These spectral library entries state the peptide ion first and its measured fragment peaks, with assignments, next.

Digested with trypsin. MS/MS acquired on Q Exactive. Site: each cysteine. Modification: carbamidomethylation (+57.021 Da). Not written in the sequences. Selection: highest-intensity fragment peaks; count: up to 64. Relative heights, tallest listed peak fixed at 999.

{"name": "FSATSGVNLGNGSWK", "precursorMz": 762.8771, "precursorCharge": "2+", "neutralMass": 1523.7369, "data": [[120.081, 738, "immonium F"], [129.103, 97, "y1-H2O+"], [131.082, 39, "internal SA-CO"], [145.097, 48, "internal AT-CO"], [147.113, 90, "y1+"], [159.077, 62, "internal SA"], [159.092, 125, "immonium W"], [171.077, 72], [173.092, 77, "internal AT"], [189.103, 48], [207.113, 303, "a2+"], [214.119, 49, "internal VN"], [217.098, 676, "b2-H2O+"], [228.098, 46], [235.108, 311, "b2+"], [242.114, 176, "internal SAT-H2O"], [259.165, 58], [260.125, 87, "internal SAT"], [271.142, 41, "internal GVN"], [277.050, 90], [288.134, 379, "b3-H2O+"], [306.145, 57, "b3+"], [311.136, 44], [316.167, 39, "y2-NH3+"], [323.176, 109], [329.147, 40], [333.193, 179, "y2+"], [368.158, 49], [386.169, 56], [389.183, 74, "b4-H2O+"], [407.194, 47, "b4+"], [420.225, 105, "y3+"], [455.262, 39], [476.217, 41, "b5-H2O+"], [477.246, 257, "y4+"], [484.196, 40], [485.237, 59], [574.265, 41, "y5-NH3+"], [591.289, 187, "y5+"], [613.277, 43], [630.301, 36, "y6-H2O+"], [631.289, 69, "y6-NH3+"], [648.311, 999, "y6+"], [733.400, 218], [743.385, 55, "y7-H2O+"], [857.427, 48, "y8-H2O+"], [858.415, 216, "y8-NH3+"], [875.438, 988, "y8+"], [921.462, 86], [974.507, 282, "y9+"], [1013.509, 58, "y10-H2O+"], [1022.511, 125], [1031.528, 814, "y10+"], [1100.552, 65, "y11-H2O+"], [1101.539, 144, "y11-NH3+"], [1118.559, 786, "y11+"], [1151.552, 98], [1201.597, 36, "y12-H2O+"], [1219.609, 437, "y12+"], [1272.631, 32, "y13-H2O+"], [1290.644, 165, "y13+"], [1377.674, 68, "y14+"], [1557.074, 41], [1557.321, 41]]}
Conf.: confident, 99%

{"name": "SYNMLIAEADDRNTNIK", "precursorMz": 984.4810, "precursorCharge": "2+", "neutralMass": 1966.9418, "data": [[147.113, 17, "y1+"], [198.661, 112], [218.096, 23, "internal NM-CO"], [223.108, 97, "a2+"], [246.091, 29, "internal NM"], [251.103, 78, "b2+"], [269.016, 16], [278.114, 23, "internal YN"], [337.151, 30, "a3+"], [347.135, 16, "b3-H2O+"], [359.175, 66, "internal NML"], [365.146, 363, "b3+"], [391.942, 68], [391.974, 51], [409.155, 14, "internal YNM"], [420.188, 64], [468.193, 29, "a4+"], [478.178, 23, "b4-H2O+"], [496.187, 140, "b4+"], [533.166, 17], [546.241, 17], [564.250, 110], [574.232, 15], [591.261, 34, "b5-H2O+"], [592.246, 27, "b5-NH3+"], [605.091, 14], [609.270, 98, "b5+"], [673.875, 16], [722.356, 25, "b6+"], [732.362, 26], [745.433, 119, "y6+"], [796.900, 21], [843.436, 20, "y7-NH3+"], [859.430, 31, "y15++"], [860.461, 273, "y7+"], [884.076, 19], [958.464, 19, "y8-NH3+"], [975.487, 86, "y8+"], [1029.493, 28, "y9-NH3+"], [1046.525, 228, "y9+"], [1065.854, 25], [1072.510, 26], [1100.496, 26], [1118.514, 86], [1157.552, 60, "y10-H2O+"], [1173.765, 23], [1175.562, 167, "y10+"], [1228.589, 26, "y11-H2O+"], [1229.579, 84, "y11-NH3+"], [1231.583, 59], [1246.604, 999, "y11+"], [1307.485, 23], [1326.630, 29], [1342.668, 90, "y12-NH3+"], [1359.688, 697, "y12+"], [1472.771, 299, "y13+"], [1567.757, 113], [1568.021, 38], [1603.812, 31, "y14+"], [1708.743, 42], [1709.768, 34], [1794.833, 38], [1967.950, 189, "prec+"], [1972.505, 27]]}
Conf.: confident, 99%